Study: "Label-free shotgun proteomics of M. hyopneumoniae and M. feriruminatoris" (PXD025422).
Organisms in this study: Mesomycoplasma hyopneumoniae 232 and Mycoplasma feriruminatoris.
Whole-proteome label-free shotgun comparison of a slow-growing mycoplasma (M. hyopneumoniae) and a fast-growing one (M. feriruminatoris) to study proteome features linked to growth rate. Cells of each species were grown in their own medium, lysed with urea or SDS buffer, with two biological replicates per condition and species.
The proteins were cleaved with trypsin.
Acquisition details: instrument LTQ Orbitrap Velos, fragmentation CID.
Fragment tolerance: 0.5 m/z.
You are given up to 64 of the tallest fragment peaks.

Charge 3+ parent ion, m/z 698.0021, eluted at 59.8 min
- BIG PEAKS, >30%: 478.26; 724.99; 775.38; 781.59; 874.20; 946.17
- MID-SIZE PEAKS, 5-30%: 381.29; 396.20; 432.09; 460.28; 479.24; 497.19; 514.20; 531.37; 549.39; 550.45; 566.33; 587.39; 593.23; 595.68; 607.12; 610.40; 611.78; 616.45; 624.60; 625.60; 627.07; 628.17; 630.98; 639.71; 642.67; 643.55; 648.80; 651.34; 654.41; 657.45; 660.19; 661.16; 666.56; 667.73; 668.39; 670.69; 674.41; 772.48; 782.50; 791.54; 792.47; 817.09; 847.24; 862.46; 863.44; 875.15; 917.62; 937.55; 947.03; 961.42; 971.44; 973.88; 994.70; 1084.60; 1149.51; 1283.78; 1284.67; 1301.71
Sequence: NSGSNALNDDELALEAPPHK - 0.99
Modifications: none
Elemental formula: C87H138N26O34
Calculated mass: 2090.9869 Da
Error: -1.1 ppm
Bonds covered: 12 of 19
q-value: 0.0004
Protein match: Lipoprotein (mhp378, Q600S6)
Precursor neutral mass: 2090.984 Da
Order not fixed by the main ion series: N1-S2, N8-D9, D10-L12, L14-E15, P18-K20
Fragment annotation: {"y18(2+)": 946.17, "y4": 478.26, "y14(2+)": 781.59, "y16(2+)": 874.20, "y13(2+)": 724.99, "y17(2+)": 917.62, "y19(3+) or y6-H2O": 660.19, "y15(2+)": 817.09, "y5": 549.39, "y4 13C": 479.24, "y7": 791.54, "y8": 862.46, "b13(2+)": 651.34, "b6-NH3": 514.20, "b15(2+) or y14-H2O(2+)": 772.48, "y7 13C": 792.47, "b5 or y4-H2O": 460.28, "y11(2+)": 610.40, "b10-NH3": 971.44, "b13": 1301.71, "y5 13C": 550.45, "y8 13C": 863.44, "y3": 381.29}